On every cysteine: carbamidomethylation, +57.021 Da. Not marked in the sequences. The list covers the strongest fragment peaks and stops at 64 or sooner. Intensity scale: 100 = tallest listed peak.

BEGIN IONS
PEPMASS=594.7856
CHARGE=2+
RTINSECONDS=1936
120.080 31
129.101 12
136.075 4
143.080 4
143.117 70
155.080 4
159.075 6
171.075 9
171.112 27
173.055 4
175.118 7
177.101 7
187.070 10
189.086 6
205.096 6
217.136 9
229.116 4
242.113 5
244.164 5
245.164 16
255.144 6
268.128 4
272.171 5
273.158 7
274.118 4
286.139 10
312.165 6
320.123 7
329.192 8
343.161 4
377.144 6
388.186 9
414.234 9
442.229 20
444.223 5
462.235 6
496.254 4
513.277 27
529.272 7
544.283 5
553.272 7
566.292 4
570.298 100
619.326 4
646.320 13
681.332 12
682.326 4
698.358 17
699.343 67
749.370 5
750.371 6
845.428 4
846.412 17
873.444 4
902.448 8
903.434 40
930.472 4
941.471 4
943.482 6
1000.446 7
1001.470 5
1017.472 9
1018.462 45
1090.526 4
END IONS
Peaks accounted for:
| m/z | ion |
|---|---|
| 175.118 | y1 |
| 272.171 | y2 |
| 329.192 | y3 |
| 513.277 | y5 |
| 570.298 | y6 |
| 699.343 | y7 |
| 846.412 | y8 |
| 903.434 | y9 |
| 1018.462 | y10 |
| 171.112 | b2 |
| 286.139 | b3 |
| 343.161 | b4 |
| 255.144 | y2-NH3 |
| 312.165 | y3-NH3 |
| 496.254 | y5-NH3 |
| 553.272 | y6-NH3 |
| 681.332 | y7-H2O |
| 682.326 | y7-NH3 |
| 1000.446 | y10-H2O |
| 268.128 | b3-H2O |
| 143.117 | a2 |
| 155.080 | internal GP |
| 159.075 | internal Q(deam)G-CO |
| 173.055 | internal DG |
| 177.101 | internal GF-CO |
| 187.070 | internal Q(deam)G |
| 205.096 | internal GF |
| 229.116 | internal LD |
| 242.113 | internal GPS |
| 320.123 | internal DGF |
| 120.080 | immonium F |
Proposed peptides: {"GLDGFQ(deam)GPSGPR": 0.98}
Elemental formula: C51H77N15O18
Theoretical neutral mass: 1187.5571 Da
Cleavages seen: 9 of 11
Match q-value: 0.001
Precursor neutral mass: 1187.557 Da

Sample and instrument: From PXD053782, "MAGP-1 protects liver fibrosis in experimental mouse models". The specimen is from Mus musculus. Liver decellularized with NaCl then SDS and acetone wash; reduced, alkylated, PNGase F deglycosylated, digested with Lys-C and trypsin, C18 desalted; nanoLC on C18 column, Orbitrap Eclipse with FAIMS, label-free DDA with HCD. Sample details: material: liver extracellular matrix scaffold; genotype: wild type (Mfap2+/+ littermate); treatment: carbon tetrachloride (CCl4) injection; time: 8 weeks of CCl4; extract: decellularized insoluble matrix, in-solution digest. Protein digestion was performed with trypsin. Ion dissociation was performed by HCD.